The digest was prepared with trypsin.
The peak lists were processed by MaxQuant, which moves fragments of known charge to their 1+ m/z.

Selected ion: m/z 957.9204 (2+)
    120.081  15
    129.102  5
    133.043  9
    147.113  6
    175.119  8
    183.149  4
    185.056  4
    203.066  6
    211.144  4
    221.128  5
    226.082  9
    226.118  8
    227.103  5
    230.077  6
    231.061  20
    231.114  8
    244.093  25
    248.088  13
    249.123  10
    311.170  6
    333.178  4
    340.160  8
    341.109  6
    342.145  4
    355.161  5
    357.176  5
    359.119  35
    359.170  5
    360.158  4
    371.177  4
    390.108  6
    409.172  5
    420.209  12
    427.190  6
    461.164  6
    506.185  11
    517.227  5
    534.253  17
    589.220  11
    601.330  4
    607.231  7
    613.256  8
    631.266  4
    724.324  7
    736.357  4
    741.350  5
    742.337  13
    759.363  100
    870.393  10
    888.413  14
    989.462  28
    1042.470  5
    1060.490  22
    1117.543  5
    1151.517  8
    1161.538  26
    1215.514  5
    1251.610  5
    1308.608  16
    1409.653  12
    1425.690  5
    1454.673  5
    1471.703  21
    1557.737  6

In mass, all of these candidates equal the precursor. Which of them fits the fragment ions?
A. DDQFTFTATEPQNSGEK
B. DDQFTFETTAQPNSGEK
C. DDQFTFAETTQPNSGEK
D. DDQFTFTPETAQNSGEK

The answer is A. Matched b and y ions per candidate: 15 for A, 12 for B, 12 for C and 12 for D.

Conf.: secure
Assigned peaks:
- y1 +K, 147.113
- y3 +GE, 333.178
- y4 +S, 420.209
- y5 +N, 534.253
- y7 +PQ, 759.363
- y8 +E, 888.413
- y9 +T, 989.462
- y10 +A, 1060.490
- y11 +T, 1161.538
- y12 +F, 1308.608
- y13 +T, 1409.653
- b2 +DD, 231.061
- b3 +Q, 359.119
- b4 +F, 506.185
- b5 +T, 607.231
- y1-H2O, 129.102
- y5-NH3, 517.227
- y7-H2O, 741.350
- y7-NH3, 742.337
- y8-H2O, 870.393
- b3-H2O, 341.109
- b5-H2O, 589.220
- a2, 203.066
- internal-FT-CO, 221.128
- internal-PQ, 226.118
- internal-EP, 227.103
- internal-FT-H2O, 231.114
- internal-DQ, 244.093
- internal-FT, 249.123
- internal-PQN, 340.160
- internal-EPQ, 355.161
- internal-PQNS, 427.190
- internal-PQNSGE, 613.256
- Imm-F, 120.081